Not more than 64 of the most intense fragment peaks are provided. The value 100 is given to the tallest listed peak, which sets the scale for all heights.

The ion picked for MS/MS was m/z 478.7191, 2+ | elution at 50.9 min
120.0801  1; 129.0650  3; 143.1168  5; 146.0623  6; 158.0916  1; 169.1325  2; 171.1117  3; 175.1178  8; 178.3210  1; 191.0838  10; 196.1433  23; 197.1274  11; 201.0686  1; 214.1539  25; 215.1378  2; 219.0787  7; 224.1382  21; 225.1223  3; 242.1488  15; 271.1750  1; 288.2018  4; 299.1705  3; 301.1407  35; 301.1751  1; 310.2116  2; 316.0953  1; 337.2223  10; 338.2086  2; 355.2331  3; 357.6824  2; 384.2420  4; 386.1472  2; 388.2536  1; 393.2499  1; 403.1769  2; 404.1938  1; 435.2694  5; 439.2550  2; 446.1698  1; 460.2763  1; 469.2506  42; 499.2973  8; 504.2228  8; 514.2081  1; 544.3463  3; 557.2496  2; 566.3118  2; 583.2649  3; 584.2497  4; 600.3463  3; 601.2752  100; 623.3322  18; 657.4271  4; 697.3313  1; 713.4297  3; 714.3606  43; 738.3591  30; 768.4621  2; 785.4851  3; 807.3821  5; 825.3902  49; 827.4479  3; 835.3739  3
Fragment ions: y1 175.1178, y2 288.2018, y3 435.2694, y4 566.3118, y5 623.3322, y6 738.3591, y7 825.3902, b2 219.0787, y1-NH3 158.0916, y2-NH3 271.1750, y7-H2O 807.3821, y7-H2O++ 404.1938, b2-H2O 201.0686, b3-H2O 316.0953, a2 191.0838, imm. F 120.0801
Candidate sequences:
1. MSDGMFLR (confidence 0.99)
Calculated mass: 955.4256 Da | Precursor mass error: -2.0 ppm | Intensity explained: 25% | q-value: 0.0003 | Order not shown by the fragments: none

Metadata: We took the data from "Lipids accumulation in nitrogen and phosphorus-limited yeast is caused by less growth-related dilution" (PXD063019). The study's record names Yarrowia lipolytica and Rhodotorula toruloides. The sample: strain: IFO0880; material: cells; method: label-free data-dependent acquisition, Orbitrap Fusion Lumos. Digestion was done with trypsin. Precursor fragmentation: HCD.